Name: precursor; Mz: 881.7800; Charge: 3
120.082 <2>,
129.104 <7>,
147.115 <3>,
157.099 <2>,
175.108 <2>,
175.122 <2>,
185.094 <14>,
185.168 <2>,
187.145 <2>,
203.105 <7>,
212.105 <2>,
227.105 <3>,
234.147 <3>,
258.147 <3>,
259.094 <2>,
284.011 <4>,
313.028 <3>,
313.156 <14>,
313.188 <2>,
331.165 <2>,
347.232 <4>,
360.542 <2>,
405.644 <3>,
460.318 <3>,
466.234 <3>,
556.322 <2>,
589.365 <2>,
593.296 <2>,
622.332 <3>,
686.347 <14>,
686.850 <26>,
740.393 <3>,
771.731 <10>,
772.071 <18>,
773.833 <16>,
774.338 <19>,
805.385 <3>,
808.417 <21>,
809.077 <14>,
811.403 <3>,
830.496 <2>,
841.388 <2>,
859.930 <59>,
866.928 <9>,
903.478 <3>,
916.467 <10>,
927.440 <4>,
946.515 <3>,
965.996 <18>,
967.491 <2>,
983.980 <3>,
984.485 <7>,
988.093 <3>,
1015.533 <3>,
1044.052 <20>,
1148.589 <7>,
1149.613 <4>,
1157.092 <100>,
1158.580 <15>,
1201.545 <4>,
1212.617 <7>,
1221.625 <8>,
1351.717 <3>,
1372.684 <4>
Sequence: TTQPEGVVVNGREEEQTAEEILSK (prob. 99%)
Monoisotopic mass: 2642.3035 Da
Error: +5.5 ppm
Bonds covered: 12 of 23
Source protein: Beta-adducin (ADD2, P35612)
Organism: Homo sapiens
Observed mass: 2642.318 Da
Order not shown by the fragments: P4-E5, N10-E19
What each peak is:
- 129.104: y(1)-H2O
- 147.115: y(1)
- 157.099: int GV
- 175.108: a(2)
- 185.094: b(2)-H2O
- 203.105: b(2)
- 227.105: int PE
- 234.147: y(2)
- 259.094: int EE
- 313.156: b(3)-H2O
- 313.188: int VVN
- 331.165: b(3)
- 347.232: y(3)
- 460.318: y(4)
- 589.365: y(5)
- 771.731: y(21)(3+)
- 772.071: y(21)(3+) isotope
- 866.928: y(15)(2+)
- 916.467: y(16)(2+)
- 965.996: y(17)(2+)
- 1015.533: y(18)(2+)
- 1044.052: y(19)(2+)
- 1148.589: y(21)-NH3(2+)
- 1157.092: y(21)(2+)
- 1212.617: y(22)-NH3(2+)
- 1221.625: b(12)-NH3

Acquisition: The analysed material came from Homo sapiens. These are HCD spectra.